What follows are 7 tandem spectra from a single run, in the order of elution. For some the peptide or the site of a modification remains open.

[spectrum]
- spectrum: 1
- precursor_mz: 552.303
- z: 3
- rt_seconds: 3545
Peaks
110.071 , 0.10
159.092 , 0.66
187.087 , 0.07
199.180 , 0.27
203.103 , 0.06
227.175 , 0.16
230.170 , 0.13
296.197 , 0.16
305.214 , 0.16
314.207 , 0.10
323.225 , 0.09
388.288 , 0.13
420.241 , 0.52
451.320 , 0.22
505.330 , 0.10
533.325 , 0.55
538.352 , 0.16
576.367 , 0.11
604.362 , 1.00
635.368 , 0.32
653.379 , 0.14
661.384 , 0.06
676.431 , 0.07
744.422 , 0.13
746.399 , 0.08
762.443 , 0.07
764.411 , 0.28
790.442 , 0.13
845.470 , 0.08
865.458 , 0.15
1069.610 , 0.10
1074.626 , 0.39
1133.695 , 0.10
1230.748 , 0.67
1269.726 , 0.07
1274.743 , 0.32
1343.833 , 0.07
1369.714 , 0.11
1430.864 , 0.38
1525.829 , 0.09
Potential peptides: {"(tmtpro)-DIAWTE(-h2o)DSK(tmtpro)": "medium, 75%", "(tmtpro)-DIAWTED(-h2o)SK(tmtpro)": "very low, 10%", "something else": "very low, 15%"}
Same sequence; the site is what is uncertain.
Fragment matches for the leading candidate: 159.092 immonium W, 305.214 cleaved tag, 420.241 b1, 451.320 y1, 505.330 a2, 533.325 b2, 538.352 y2, 576.367 a3, 604.362 b3, 635.368 y3-H2O, 653.379 y3, 746.399 y4-H2O, 762.443 a4, 764.411 y4, 790.442 b4, 865.458 y5

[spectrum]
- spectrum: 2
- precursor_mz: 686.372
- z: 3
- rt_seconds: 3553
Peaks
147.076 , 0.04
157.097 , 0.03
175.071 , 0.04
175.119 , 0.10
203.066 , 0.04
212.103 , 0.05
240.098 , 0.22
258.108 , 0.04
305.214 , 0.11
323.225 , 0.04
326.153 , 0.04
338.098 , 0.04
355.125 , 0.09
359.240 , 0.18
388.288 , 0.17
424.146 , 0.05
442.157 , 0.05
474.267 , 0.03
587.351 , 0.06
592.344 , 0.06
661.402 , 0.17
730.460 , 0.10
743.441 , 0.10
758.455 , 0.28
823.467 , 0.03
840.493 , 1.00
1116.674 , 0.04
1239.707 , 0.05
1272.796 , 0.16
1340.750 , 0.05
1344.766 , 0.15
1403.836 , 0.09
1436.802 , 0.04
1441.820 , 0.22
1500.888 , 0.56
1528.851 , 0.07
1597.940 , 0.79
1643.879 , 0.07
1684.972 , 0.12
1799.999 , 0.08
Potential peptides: {"EQDSPPMK(tmtpro)PGVLDAIR": "high, 99%"}
PTMs: a TMTpro tag on K8
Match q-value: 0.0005
Fragment matches: 157.097 internal GV, 175.071 internal DS-CO, 175.119 y1, 203.066 internal DS, 240.098 b2-H2O, 258.108 b2, 305.214 cleaved tag, 326.153 internal PPM, 355.125 b3-H2O, 359.240 y3, 442.157 b4-H2O, 474.267 y4, 587.351 y5, 661.402 internal PMK(tmtpro), 743.441 y7, 758.455 internal PPMK(tmtpro), 823.467 y8-NH3, 840.493 y8, 1272.796 y9, 1403.836 y10, 1500.888 y11, 1597.940 y12, 1684.972 y13, 1799.999 y14

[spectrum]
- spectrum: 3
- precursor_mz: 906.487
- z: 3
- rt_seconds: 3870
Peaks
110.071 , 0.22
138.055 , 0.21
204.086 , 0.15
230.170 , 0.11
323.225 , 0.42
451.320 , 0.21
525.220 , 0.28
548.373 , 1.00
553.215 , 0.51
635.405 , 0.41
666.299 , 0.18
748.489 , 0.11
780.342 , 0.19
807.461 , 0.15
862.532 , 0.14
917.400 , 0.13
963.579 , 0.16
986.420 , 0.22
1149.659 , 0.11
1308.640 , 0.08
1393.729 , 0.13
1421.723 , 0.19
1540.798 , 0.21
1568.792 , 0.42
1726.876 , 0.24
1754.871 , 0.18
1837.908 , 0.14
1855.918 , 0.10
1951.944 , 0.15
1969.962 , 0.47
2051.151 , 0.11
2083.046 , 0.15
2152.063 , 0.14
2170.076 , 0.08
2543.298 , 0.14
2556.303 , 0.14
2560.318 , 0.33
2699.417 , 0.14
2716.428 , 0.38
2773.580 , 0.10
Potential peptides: {"(tmtpro)-FN(-nh3)GGGHINHSIFWTNLSPK(tmtpro)": "very low, 35%", "(tmtpro)-FNGGGHIN(-nh3)HSIFWTNLSPK(tmtpro)": "very low, 35%", "something else": "very low, 30%"}
Same sequence; the site is what is uncertain.
Fragment matches for the leading candidate: 110.071 immonium H, 451.320 y1, 548.373 y2, 635.405 y3, 748.489 y4, 862.532 y5, 963.579 y6, 1149.659 y7, 1308.640 b10, 1393.729 a11, 1421.723 b11, 1540.798 a12, 1568.792 b12, 1726.876 a13, 1754.871 b13, 1837.908 b14-H2O, 1855.918 b14, 1951.944 b15-H2O, 1969.962 b15, 2083.046 b16, 2152.063 b17-H2O, 2170.076 b17

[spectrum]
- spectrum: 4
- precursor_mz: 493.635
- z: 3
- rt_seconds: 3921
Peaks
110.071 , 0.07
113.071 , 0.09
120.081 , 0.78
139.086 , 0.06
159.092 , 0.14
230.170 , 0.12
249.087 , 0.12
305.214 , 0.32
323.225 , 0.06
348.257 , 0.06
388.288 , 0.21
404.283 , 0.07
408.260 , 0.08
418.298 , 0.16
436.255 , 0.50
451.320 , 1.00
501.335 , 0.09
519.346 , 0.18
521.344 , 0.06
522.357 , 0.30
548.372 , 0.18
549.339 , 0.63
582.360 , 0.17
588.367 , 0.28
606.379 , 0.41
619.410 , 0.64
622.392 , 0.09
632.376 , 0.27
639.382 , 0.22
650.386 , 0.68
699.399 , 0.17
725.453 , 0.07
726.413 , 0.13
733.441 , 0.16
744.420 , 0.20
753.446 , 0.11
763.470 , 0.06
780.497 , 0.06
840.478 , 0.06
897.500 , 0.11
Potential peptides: {"(tmtpro)-MLTIN(-nh3)PAK(tmtpro)": "medium, 75%", "something else": "very low, 25%"}
Fragment matches: 305.214 cleaved tag, 408.260 a1, 436.255 b1, 451.320 y1, 521.344 a2, 522.357 y2, 549.339 b2, 619.410 y3, 622.392 a3, 632.376 b3-H2O, 650.386 b3, 699.399 y4-NH3, 763.470 b4

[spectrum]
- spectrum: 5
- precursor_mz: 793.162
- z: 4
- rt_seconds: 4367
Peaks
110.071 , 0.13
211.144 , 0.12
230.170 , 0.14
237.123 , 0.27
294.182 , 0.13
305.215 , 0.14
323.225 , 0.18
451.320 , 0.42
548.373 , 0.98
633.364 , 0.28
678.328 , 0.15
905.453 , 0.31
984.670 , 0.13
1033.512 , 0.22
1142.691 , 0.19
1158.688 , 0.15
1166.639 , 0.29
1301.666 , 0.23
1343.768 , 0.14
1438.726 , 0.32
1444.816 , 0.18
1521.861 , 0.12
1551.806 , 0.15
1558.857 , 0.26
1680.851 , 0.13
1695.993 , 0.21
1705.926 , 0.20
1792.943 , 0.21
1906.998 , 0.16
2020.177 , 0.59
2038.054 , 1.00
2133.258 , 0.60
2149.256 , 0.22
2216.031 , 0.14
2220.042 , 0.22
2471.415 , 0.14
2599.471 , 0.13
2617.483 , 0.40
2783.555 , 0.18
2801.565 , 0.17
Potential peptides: {"TYNTDVPLVLM(ox)NSFNTDEDTK(tmtpro)K(tmtpro)": "medium, 75%", "TYNTDVP(ox)LVLMNSFNTDEDTK(tmtpro)K(tmtpro)": "very low, 10%"}
Same sequence; the site is what is uncertain.
Fragment matches for the leading candidate: 237.123 a2, 305.215 cleaved tag, 451.320 y1, 984.670 y3, 1343.768 y6, 1444.816 y7, 1558.857 y8, 1705.926 y9, 1792.943 y10, 1906.998 y11

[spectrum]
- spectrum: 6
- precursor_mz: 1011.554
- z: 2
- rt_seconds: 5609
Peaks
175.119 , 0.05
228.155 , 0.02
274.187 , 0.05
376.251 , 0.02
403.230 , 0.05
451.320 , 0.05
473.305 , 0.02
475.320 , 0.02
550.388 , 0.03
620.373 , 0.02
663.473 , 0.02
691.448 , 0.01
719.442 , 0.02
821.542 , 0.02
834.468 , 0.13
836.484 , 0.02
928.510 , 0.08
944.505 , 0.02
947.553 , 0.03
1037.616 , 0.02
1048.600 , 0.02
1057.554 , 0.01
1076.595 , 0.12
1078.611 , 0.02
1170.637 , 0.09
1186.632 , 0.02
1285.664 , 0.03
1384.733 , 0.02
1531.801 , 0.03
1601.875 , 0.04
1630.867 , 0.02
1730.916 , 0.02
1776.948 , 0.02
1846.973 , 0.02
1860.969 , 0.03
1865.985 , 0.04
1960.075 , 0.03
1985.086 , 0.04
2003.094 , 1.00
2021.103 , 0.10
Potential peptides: none found

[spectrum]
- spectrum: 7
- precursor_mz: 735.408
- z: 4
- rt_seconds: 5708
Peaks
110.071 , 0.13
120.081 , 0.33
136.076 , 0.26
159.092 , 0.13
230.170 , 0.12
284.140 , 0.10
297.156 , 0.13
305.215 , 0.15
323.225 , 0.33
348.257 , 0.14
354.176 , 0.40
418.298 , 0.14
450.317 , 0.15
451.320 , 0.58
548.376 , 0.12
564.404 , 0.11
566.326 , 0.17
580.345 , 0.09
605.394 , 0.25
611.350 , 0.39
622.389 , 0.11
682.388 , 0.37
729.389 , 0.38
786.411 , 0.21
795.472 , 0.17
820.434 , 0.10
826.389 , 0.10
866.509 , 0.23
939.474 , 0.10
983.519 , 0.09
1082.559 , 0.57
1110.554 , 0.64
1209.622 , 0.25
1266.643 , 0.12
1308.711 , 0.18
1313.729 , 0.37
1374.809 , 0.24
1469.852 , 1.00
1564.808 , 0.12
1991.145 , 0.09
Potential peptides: {"(tmtpro)-NFYGGN(-nh3)GIVGAQVPLGAGIALAC(cam)K(tmtpro)": "medium, 70%", "something else": "very low, 30%"}
Fragment matches: 120.081 immonium F, 136.076 immonium Y, 305.215 cleaved tag, 451.320 y1, 566.326 b2, 611.350 y2, 682.388 y3, 729.389 b3, 786.411 b4, 795.472 y4, 866.509 y5, 1082.559 a8, 1110.554 b8, 1209.622 b9, 1266.643 b10, 1374.809 y11, 1564.808 b13

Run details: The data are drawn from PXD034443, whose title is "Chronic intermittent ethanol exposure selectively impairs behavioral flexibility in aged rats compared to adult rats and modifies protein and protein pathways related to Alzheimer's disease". In terms of species, the sample is from Rattus norvegicus. Sample details: material: hippocampus; time: young adult (8 weeks old at start); tmt mix: ethanol gavage and water gavage rats; fraction: 20. Digestion protease: trypsin. Instrument: Q Exactive HF.